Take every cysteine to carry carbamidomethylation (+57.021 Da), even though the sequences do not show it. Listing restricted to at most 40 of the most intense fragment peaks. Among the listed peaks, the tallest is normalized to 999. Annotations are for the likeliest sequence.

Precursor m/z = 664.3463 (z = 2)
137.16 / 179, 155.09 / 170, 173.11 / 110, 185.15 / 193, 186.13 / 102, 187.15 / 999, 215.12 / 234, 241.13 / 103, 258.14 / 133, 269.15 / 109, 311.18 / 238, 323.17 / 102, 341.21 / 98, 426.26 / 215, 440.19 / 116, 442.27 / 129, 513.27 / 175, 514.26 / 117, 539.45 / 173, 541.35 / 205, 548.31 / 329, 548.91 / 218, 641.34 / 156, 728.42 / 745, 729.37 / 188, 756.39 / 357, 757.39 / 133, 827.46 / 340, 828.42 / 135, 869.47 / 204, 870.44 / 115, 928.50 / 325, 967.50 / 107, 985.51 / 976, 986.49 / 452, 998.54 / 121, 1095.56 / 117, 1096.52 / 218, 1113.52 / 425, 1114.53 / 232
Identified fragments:
185.15: y1
442.27: y3
513.27: y4
641.34: y5
728.42: y6
827.46: y7
928.50: y8
985.51: y9
1113.52: y10
215.12: b2
967.50: y9-H2O
1095.56: y10-H2O
1096.52: y10-NH3
548.31: y10-H2O++
869.47: b9-NH3
187.15: a2
729.37: y6 M+1
828.42: y7 M+1
870.44: b9-NH3 M+1
986.49: y9 M+1
1114.53: y10 M+1
Best match: TLQGTVSQAQER(+10.01)
Assignment confidence: confident
Alternative assignments: none found
Mods: a heavy SILAC label on R12
Formula: C47[13C]6H92N14[15N]4O21
Calculated monoisotopic mass: 1326.6767 Da
Error: +1.0 ppm
Intensity explained: 69%
Source protein: Rab GTPase-binding effector protein 2 (RABEP2, Q9H5N1)
Position in protein: 347-358
Species: Homo sapiens
Order taken from the database: T1-L2, Q10-E11

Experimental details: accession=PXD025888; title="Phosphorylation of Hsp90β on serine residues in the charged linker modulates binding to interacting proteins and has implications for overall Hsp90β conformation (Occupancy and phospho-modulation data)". Sample: Homo sapiens. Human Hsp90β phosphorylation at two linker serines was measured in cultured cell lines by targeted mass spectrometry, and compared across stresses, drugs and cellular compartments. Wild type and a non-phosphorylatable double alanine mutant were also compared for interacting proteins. Spectra were acquired on Orbitrap Fusion. Low-resolution MS/MS; allow 0.5 m/z on fragment masses.